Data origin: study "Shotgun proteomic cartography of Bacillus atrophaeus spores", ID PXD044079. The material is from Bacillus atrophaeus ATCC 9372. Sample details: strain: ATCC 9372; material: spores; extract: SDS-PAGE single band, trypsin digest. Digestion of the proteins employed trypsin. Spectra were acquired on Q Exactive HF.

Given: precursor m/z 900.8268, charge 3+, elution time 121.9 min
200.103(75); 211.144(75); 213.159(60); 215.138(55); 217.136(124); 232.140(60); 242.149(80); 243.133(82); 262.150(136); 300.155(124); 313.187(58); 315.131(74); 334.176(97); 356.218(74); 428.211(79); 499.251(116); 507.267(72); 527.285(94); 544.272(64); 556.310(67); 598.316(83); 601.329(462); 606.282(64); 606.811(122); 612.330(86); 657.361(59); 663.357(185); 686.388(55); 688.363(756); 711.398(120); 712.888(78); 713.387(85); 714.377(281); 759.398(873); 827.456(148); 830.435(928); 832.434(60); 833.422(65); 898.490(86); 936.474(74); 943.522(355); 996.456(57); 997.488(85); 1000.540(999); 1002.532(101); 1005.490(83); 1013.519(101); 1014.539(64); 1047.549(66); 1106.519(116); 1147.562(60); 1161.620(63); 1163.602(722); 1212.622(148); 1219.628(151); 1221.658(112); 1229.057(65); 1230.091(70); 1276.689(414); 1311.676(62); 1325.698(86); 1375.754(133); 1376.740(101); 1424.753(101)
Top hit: SAKDAAGLLADAQLVIYGIAASPELSR [99%]
Chemical formula: C119H198N32O39
Monoisotopic mass: 2699.4494 Da
Precursor mass error: +3.4 ppm
Matched intensity: 76%
Backbone bonds with an ion: 16 of 26
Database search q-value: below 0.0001
Organism: Bacillus atrophaeus
Residues whose order the peaks leave open: S1-A6, G7-L8, A12-Q13, P23-L25, S26-R27
Fragment ions: 200.10 internal AQ; 213.16 internal LV; 215.14 internal EL-CO; 242.15 internal QL; 243.13 internal EL; 262.15 y2; 300.16 internal LAD; 313.19 internal AQL; 315.13 internal DAQ; 334.18 internal IYG; 428.21 internal DAQL; 507.27 b11²⁺; 544.27 b6; 601.33 y5; 606.81 b13²⁺; 663.36 b14²⁺; 688.36 y6; 712.89 b15²⁺; 713.39 b15²⁺ isotope; 714.38 b8; 759.40 y7; 827.46 b9; 830.44 y8; 898.49 b10; 943.52 y9; 1000.54 y10; 1013.52 b11; 1163.60 y11; 1212.62 b13; 1276.69 y12; 1325.70 b14; 1375.75 y13; 1424.75 b15